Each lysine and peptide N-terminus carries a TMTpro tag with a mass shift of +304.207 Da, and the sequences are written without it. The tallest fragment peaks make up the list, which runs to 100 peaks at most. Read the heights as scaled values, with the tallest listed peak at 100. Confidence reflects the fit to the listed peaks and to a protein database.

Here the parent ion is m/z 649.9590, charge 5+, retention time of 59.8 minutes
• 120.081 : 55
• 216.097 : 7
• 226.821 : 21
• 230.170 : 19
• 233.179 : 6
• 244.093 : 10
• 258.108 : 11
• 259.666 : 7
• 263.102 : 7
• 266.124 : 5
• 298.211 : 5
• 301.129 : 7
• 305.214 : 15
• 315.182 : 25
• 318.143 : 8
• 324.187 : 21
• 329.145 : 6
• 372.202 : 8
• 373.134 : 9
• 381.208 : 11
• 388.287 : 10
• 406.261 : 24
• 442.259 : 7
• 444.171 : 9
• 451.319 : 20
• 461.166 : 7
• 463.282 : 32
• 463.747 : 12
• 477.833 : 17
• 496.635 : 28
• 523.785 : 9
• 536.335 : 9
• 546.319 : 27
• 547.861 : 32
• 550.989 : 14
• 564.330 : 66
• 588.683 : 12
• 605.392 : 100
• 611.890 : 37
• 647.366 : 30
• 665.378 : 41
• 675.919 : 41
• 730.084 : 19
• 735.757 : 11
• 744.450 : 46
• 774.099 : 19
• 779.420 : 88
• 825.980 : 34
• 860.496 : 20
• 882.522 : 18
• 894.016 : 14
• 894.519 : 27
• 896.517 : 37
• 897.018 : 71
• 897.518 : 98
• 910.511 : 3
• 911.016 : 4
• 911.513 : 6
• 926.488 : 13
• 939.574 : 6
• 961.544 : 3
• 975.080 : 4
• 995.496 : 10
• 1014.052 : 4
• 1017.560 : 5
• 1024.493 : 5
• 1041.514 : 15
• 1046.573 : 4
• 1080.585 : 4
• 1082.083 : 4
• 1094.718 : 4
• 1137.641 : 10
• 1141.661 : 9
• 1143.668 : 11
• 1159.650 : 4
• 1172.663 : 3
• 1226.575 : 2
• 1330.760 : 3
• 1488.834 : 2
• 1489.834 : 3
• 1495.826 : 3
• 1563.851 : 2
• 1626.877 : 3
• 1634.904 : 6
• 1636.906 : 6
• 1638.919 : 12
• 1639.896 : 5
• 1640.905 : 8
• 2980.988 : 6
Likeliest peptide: TGTTNFDQEALLYHQQGKPGK (99%)
Theoretical neutral mass: 3244.7662 Da | Mass error: -2.3 ppm | Explained intensity: 59% | Backbone bonds with an ion: 15 of 20 | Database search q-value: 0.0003 | Residues whose order the peaks leave open: Q8-L11, G17-K18, P19-G20
Assigned peaks:
y1: 451.319
y3: 605.392
y5: 1094.718
y5^2+: 547.861
y6^2+: 611.890
y7^2+: 675.919
y8^2+: 744.450
y8^3+: 496.635
y9^2+: 825.980
y9^3+: 550.989
y10^2+: 882.522
y10^3+: 588.683
y14^3+: 735.757
y15^3+: 774.099
b1: 406.261
b2: 463.282
b3: 564.330
b4: 665.378
b5: 779.420
b6: 926.488
b7: 1041.514
b3-H2O: 546.319
b4-H2O: 647.366
b7-NH3: 1024.493
a3: 536.335
int. TN: 216.097
int. DQ: 244.093
int. QE: 258.108
int. FD: 263.102
int. HQ: 266.124
int. ALL: 298.211
int. YH: 301.129
int. QEA: 329.145
int. DQE: 373.134
int. DQEA: 444.171
F immonium: 120.081
tag ion: 305.214

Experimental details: The sample material stems from Bdellovibrio bacteriovorus HD100. Conditions of this sample: strain: HD100 and K-12 MG1655; material: cell pellet; genotype: wild type; medium: Ca/HEPES buffer. Enzyme used for proteolysis: trypsin. Run on Orbitrap Fusion Lumos.